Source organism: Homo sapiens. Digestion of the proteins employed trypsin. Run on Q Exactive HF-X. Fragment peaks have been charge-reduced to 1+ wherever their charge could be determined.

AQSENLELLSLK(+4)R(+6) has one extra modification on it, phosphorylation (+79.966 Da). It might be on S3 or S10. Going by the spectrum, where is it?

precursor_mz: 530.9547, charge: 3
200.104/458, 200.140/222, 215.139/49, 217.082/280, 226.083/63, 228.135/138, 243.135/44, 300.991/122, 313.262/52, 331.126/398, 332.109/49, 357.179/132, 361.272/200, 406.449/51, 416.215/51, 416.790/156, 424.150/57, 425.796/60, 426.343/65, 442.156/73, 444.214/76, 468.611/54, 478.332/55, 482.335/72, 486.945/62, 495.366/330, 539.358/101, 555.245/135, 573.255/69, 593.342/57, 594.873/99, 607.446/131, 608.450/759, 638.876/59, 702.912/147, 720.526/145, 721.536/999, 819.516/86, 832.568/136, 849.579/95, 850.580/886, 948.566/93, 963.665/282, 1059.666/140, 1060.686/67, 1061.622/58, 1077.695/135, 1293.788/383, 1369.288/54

The ions y6+ at 819.516, y7+ at 948.566 and y8+ at 1061.622 fit S10 and not S3. The site turns out to be S10: AQSENLELLS(ph)LK(+4)R(+6).

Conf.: secure, 99%
Labelled peaks: 200.104 (b2+); 200.140 (internal-NL-CO); 215.139 (internal-LE-CO); 217.082 (internal-SE); 228.135 (internal-NL); 243.135 (internal-LE); 313.262 (y2+); 331.126 (internal-SEN); 357.179 (internal-ENL); 361.272 (y6-H3PO4++); 425.796 (y7-H3PO4++); 426.343 (y3+); 444.214 (internal-SENL); 482.335 (y8-H3PO4++); 495.366 (y4-H3PO4+); 539.358 (y9-H3PO4++); 593.342 (y4+); 608.450 (y5-H3PO4+); 721.536 (y6-H3PO4+); 819.516 (y6+); 850.580 (y7-H3PO4+); 948.566 (y7+); 963.665 (y8-H3PO4+); 1061.622 (y8+); 1077.695 (y9-H3PO4+); 1293.788 (y11-H3PO4+)